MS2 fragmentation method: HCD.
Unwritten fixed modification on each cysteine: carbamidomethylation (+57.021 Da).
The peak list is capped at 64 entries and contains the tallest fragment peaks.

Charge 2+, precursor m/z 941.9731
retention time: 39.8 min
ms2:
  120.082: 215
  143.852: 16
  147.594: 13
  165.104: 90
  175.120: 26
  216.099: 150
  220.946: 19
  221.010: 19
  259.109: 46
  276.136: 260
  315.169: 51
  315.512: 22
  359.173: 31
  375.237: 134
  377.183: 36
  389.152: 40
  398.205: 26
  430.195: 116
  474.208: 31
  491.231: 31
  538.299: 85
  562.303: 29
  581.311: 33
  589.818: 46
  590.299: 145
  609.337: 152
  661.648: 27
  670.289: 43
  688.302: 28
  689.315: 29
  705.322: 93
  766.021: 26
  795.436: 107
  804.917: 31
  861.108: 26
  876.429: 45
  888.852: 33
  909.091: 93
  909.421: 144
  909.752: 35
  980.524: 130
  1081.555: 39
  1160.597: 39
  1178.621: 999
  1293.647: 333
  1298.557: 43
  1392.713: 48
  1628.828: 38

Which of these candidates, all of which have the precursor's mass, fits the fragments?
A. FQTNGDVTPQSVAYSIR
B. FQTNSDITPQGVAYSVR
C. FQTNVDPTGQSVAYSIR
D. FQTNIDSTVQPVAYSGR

Answer: C

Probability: 99%
Peak annotations:
  175.120 y1
  375.237 y3
  538.299 y4
  609.337 y5
  795.436 y7
  980.524 y9
  1081.555 y10
  1178.621 y11
  589.818 y11^2+
  1293.647 y12
  1392.713 y13
  276.136 b2
  377.183 b3
  491.231 b4
  590.299 b5
  705.322 b6
  1160.597 y11-H2O
  259.109 b2-NH3
  359.173 b3-H2O
  688.302 b6-NH3
  562.303 a5
  216.099 internal-TN
  315.169 internal-TNV
  430.195 internal-TNVD
  120.082 Imm-F